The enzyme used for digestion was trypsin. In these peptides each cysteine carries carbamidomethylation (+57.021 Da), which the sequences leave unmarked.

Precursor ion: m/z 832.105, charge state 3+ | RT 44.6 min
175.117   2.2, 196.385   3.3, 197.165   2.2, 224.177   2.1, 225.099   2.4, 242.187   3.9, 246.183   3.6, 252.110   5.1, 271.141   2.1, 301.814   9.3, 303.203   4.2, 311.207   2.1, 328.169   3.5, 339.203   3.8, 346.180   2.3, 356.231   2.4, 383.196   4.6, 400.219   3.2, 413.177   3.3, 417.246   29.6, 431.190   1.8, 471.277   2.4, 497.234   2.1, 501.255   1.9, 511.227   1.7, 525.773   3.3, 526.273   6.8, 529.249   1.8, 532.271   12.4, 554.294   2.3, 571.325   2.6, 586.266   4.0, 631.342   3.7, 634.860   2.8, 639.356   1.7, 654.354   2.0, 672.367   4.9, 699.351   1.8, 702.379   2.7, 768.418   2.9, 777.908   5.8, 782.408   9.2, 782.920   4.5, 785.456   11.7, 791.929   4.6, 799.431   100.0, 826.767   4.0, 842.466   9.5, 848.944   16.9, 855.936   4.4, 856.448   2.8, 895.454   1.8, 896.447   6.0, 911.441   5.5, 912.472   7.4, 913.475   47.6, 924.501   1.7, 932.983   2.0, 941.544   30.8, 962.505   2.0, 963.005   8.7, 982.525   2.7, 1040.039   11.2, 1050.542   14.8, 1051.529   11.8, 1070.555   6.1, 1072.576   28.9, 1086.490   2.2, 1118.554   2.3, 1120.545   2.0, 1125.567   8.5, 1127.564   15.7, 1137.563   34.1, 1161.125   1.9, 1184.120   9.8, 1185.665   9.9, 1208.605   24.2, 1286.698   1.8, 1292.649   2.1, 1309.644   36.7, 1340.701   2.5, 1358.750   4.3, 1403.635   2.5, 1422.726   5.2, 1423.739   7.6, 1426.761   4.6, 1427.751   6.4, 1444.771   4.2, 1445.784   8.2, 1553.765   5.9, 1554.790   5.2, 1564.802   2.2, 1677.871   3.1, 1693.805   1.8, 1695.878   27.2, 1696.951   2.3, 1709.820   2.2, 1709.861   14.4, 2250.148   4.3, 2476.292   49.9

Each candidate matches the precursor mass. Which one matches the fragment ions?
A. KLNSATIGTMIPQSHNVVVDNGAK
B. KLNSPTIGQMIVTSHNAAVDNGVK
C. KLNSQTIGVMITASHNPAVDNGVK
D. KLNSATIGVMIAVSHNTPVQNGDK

Chosen: C (KLNSQTIGVMITASHNPAVDNGVK). Matched fragment ions of the b and y series: 5 for A, 9 for B, 31 for C and 4 for D.

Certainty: 99%
Fragment annotation: y2 (246.183) | y3 (303.203) | y4 (417.246) | y5 (532.271) | y6 (631.342) | y7 (702.379) | y8 (799.431) | y8++ (400.219) | y9 (913.475) | y10 (1050.542) | y10++ (525.773) | y11 (1137.563) | y12 (1208.605) | y13 (1309.644) | y14 (1422.726) | y15 (1553.765) | y17 (1709.861) | y19++ (962.505) | b2 (242.187) | b3 (356.231) | b5 (571.325) | b6 (672.367) | b7 (785.456) | b8 (842.466) | b9 (941.544) | b9++ (471.277) | b10 (1072.576) | b11 (1185.665) | b12 (1286.698) | b14 (1444.771) | b16 (1695.878) | y8-NH3 (782.408) | y9-H2O (895.454) | y9-NH3 (896.447) | y11-NH3 (1120.545) | y13-NH3 (1292.649) | y22-NH3++ (1118.554) | b2-H2O (224.177) | b3-NH3 (339.203) | b5-NH3 (554.294) | b6-H2O (654.354) | b6-NH3++ (328.169) | b7-NH3 (768.418) | b9-NH3 (924.501) | b12-H2O++ (634.860) | b13-NH3 (1340.701) | b14-H2O (1426.761) | b14-NH3 (1427.751) | b15-NH3 (1564.802) | b15-NH3++ (782.920) | b16-H2O (1677.871) | int(SH) (225.099) | int(HN) (252.110) | int(NGV) (271.141) | int(MIT) (346.180) | int(PAVD) (383.196) | int(NSQT) (431.190) | int(PAVDN) (497.234) | y14 isotope (1423.739)